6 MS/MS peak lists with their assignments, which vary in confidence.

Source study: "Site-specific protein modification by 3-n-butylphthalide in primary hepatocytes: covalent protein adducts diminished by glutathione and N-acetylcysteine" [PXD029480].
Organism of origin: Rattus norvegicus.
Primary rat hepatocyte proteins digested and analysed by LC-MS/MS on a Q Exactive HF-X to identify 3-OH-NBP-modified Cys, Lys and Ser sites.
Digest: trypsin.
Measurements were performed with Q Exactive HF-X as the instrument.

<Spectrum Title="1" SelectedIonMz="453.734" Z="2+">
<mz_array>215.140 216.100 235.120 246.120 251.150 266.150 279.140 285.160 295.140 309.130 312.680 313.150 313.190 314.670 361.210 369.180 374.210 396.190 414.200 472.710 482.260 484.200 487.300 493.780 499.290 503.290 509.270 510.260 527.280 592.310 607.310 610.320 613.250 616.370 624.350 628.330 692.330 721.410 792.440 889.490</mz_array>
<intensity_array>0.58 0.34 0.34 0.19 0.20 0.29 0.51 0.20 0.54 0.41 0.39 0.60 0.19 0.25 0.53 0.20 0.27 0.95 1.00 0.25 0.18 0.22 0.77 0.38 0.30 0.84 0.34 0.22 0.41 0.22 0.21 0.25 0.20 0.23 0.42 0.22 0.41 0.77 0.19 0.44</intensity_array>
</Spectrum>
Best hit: TLPTNTLM(ox), 40%
Peak assignments:
b2: 215.140
y2: 279.140
b5: 527.280
y6: 692.330
b5-H2O: 509.270
a5: 499.290
b6-H2O: 610.320
b5-NH3: 510.260
b6: 628.330

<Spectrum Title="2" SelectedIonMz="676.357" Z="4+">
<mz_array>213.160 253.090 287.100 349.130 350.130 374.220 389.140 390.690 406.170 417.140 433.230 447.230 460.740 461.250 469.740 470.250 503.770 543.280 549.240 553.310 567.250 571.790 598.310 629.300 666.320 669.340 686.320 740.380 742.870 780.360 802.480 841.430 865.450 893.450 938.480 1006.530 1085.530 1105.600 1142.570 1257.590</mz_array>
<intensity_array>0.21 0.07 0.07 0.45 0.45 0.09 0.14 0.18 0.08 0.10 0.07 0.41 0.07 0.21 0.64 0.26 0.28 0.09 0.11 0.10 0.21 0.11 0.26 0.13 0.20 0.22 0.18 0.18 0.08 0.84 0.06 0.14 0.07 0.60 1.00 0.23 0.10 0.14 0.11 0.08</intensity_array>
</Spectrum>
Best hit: DHGGSIVNIIVLLNN(deam)GFPTAAHSGAAR, 98%
Peak assignments:
y10: 938.480
b8: 780.360
y10++: 469.740
b9: 893.450
b4-H2O: 349.130
b9++: 447.230
b10++: 503.770
y6: 598.310
b10: 1006.530
y7: 669.340
y5: 461.250
b6: 567.250
int(IV): 213.160
b7: 666.320
y14++: 686.320
b8++: 390.690
y8: 740.380
b11: 1105.600
y9: 841.430
y13++: 629.300
y12++: 571.790
b6-H2O: 549.240
y12: 1142.570
b11++: 553.310
y11: 1085.530
y11++: 543.280
y4: 374.220
y13: 1257.590
y15++: 742.870
int(NN(deam)G): 287.100
y10-H2O++: 460.740
b2: 253.090
a9: 865.450

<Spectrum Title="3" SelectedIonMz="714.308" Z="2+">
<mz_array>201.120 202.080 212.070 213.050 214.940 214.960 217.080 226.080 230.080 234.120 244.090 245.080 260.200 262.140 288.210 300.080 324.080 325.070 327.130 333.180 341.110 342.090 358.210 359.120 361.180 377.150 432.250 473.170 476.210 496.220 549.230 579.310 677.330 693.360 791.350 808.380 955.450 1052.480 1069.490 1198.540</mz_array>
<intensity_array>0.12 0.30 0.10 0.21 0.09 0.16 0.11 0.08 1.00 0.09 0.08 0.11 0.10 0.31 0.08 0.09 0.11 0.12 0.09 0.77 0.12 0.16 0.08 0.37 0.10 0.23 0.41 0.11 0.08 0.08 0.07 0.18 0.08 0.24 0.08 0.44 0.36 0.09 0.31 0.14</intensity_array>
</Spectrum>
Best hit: NDENFDNFVADK, 99%
Peak assignments:
b2: 230.080
y3: 333.180
y7: 808.380
y4: 432.250
b3: 359.120
y8: 955.450
y2: 262.140
y9: 1069.490
a2: 202.080
y6: 693.360
b2-NH3: 213.050
y5: 579.310
b3-NH3: 342.090
y10: 1198.540
b3-H2O: 341.110
b4: 473.170
b2-H2O: 212.070
y9-NH3: 1052.480
y7-NH3: 791.350

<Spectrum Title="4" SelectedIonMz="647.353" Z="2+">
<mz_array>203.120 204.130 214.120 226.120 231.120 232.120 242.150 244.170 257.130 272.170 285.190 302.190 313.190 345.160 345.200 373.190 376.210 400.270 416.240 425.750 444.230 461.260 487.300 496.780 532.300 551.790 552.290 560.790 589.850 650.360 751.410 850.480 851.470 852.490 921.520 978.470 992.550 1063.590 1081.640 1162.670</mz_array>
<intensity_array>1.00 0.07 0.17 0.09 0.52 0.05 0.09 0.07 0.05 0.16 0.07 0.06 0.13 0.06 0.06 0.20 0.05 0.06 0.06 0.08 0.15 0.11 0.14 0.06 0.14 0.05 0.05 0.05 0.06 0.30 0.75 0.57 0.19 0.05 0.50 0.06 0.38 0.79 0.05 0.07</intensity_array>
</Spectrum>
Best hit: MVAAAVTYSKPR, 99%
Peak assignments:
a2: 203.120
y10: 1063.590
y6: 751.410
y7: 850.480
b2: 231.120
y8: 921.520
y9: 992.550
y5: 650.360
b4: 373.190
int(AAA): 214.120
y2: 272.170
b5: 444.230
y10++: 532.300
y4: 487.300
int(SKP): 313.190
y8++: 461.260
int(VAA): 242.150
y7++: 425.750
y11: 1162.670
y9++: 496.780
y3: 400.270
b11-NH3++ M+1: 552.290
y6++: 376.210
b11-NH3++: 551.790

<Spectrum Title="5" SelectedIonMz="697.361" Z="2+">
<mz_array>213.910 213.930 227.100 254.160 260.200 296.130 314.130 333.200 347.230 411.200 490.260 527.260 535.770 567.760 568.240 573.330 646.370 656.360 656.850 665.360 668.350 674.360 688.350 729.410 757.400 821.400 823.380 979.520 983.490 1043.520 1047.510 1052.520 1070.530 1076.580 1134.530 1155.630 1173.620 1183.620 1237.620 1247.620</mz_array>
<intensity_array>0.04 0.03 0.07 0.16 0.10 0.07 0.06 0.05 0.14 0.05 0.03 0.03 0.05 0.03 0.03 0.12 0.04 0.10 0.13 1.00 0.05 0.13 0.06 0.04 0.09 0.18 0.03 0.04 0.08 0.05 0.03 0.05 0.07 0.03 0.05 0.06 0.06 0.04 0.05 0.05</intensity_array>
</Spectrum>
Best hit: RPPPPEM(ox)PESLK, 99%
Peak assignments:
parent-CH4SO++: 665.360
b7: 821.400
b2: 254.160
y3: 347.230
b6: 674.360
y5: 573.330
y2: 260.200
b6-H2O: 656.360
b7-CH4SO: 757.400
b10-CH4SO: 1070.530
parent-H2O++: 688.350
y11-CH4SO: 1173.620
b3-H2O: 333.200
b10: 1134.530
y11: 1237.620
b7++: 411.200
b11: 1247.620
y9: 1043.520
y9-CH4SO: 979.520
b11-CH4SO: 1183.620
a6: 646.370
b9: 1047.510
b10++: 567.760

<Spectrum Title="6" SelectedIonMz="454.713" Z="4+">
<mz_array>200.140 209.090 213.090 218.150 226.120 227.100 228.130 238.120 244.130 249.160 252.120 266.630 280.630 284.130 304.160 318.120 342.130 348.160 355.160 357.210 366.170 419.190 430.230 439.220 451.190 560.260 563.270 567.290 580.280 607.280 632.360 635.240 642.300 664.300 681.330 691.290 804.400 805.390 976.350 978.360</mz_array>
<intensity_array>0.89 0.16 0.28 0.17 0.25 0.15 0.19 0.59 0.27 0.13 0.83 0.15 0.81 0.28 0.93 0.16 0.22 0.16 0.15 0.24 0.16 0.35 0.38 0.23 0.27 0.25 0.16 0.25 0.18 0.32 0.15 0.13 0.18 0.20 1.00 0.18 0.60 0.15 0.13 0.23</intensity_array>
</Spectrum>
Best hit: none found